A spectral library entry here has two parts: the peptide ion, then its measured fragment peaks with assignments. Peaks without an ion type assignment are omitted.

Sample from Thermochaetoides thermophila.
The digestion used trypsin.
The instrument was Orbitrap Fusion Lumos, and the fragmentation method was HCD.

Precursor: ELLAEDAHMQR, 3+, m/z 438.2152
185.128;30 (internal LA)
199.181;35 (internal LL-CO)
201.087;28 (internal AE)
215.139;63 (a(2))
225.123;12 (b(2)-H2O)
227.176;8 (internal LL)
243.134;18 (b(2))
245.077;14 (internal ED)
286.143;27 (y(4) 2+)
303.178;20 (y(2))
316.115;18 (internal AED)
321.661;27 (y(5) 2+)
338.208;12 (b(3)-H2O)
379.175;37 (y(6) 2+)
434.219;65 (y(3))
434.692;37 (y(7)-H2O 2+)
443.697;25 (y(7) 2+)
479.216;100 (y(8) 2+)
535.758;27 (y(9) 2+)
571.279;50 (y(4))
642.317;28 (y(5))
757.345;58 (y(6))
886.388;29 (y(7))
957.428;18 (y(8))
Est. probability: 0.99

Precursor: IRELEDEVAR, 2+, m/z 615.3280
253.165;25 (b(2)-NH3)
345.222;27 (y(3))
474.266;83 (y(4))
606.815;30 (precursor-NH3 2+)
641.362;17 (b(5))
756.388;100 (b(6))
831.422;35 (y(7))
885.435;41 (b(7))
960.459;60 (y(8))
1055.536;22 (b(9))
Est. probability: 0.99

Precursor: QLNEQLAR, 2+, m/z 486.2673
214.155;45 (a(2))
246.155;44 (y(2))
339.167;33 (b(3)-NH3)
359.240;37 (y(3))
477.262;80 (precursor-H2O 2+)
730.383;100 (y(6))
843.466;34 (y(7))
Est. probability: 0.99

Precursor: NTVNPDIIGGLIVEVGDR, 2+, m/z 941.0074
188.103;15 (a(2))
198.087;15 (b(2)-H2O)
201.123;3 (internal TV)
212.103;7 (internal NP)
213.087;10 (internal PD)
214.119;5 (internal VN)
216.098;37 (b(2))
287.172;5 (a(3))
297.156;23 (b(3)-H2O)
298.140;3 (b(3)-NH3)
315.166;19 (b(3))
326.171;13 (internal PDI)
327.130;5 (internal NPD)
341.218;2 (internal IIGG)
347.167;9 (y(3))
411.199;7 (b(4)-H2O)
412.183;5 (b(4)-NH3)
412.219;2 (internal TVNP)
429.209;12 (b(4))
439.255;4 (internal PDII)
440.214;10 (internal NPDI)
446.236;12 (y(4))
553.298;4 (internal PDIIGG)
575.279;10 (y(5))
624.263;5 (b(6)-NH3)
674.347;13 (y(6))
726.906;5 (y(14) 2+)
736.364;2 (b(7)-H2O)
737.348;5 (b(7)-NH3)
754.373;3 (b(7))
787.431;12 (y(7))
850.433;3 (b(8)-NH3)
900.515;5 (y(8))
957.536;17 (y(9))
1014.557;87 (y(10))
1127.641;64 (y(11))
1240.725;24 (y(12))
1355.752;12 (y(13))
1434.794;2 (y(14)-H2O)
1435.792;3 (b(14))
1452.804;100 (y(14))
1549.825;4 (y(15)-NH3)
1566.847;30 (y(15))
1665.915;3 (y(16))
Est. probability: 0.99